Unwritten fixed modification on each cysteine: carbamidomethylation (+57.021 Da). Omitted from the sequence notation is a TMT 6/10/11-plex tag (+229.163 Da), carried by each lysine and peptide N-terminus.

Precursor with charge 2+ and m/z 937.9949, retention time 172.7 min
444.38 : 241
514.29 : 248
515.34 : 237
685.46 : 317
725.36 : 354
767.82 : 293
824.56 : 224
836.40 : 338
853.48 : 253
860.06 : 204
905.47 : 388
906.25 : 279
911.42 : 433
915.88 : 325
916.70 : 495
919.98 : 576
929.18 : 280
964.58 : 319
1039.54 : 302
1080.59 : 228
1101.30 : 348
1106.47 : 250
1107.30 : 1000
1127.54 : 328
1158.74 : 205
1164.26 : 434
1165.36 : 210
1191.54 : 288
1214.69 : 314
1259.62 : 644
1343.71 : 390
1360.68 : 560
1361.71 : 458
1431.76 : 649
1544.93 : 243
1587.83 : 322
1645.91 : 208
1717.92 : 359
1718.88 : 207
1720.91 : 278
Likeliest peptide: TLATGYQYSFPELR [secure]
Monoisotopic mass: 1873.9777 Da | Share of listed intensity explained: 42% | Bonds covered: 10 of 13 | Protein's organism: Mus musculus | Precursor neutral mass: 1873.975 Da | Residues whose order the peaks leave open: G5-Y6, P11-E12, L13-R14
What each peak is:
| m/z | ion |
|---|---|
| 444.38 | b2 |
| 514.29 | y4 |
| 515.34 | b3 |
| 836.40 | b6 |
| 911.42 | y7 |
| 929.18 | parent-H2O++ |
| 964.58 | b7 |
| 1039.54 | y8 |
| 1127.54 | b8 |
| 1214.69 | b9 |
| 1259.62 | y10 |
| 1343.71 | b10-H2O |
| 1360.68 | y11 |
| 1431.76 | y12 |
| 1544.93 | y13 |
| 1587.83 | b12 |

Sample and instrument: Source organism: Mus musculus. Digestion: trypsin. Spectra were recorded on Orbitrap Fusion Lumos using CID fragmentation. MS2 resolution: low (0.5 m/z tolerance).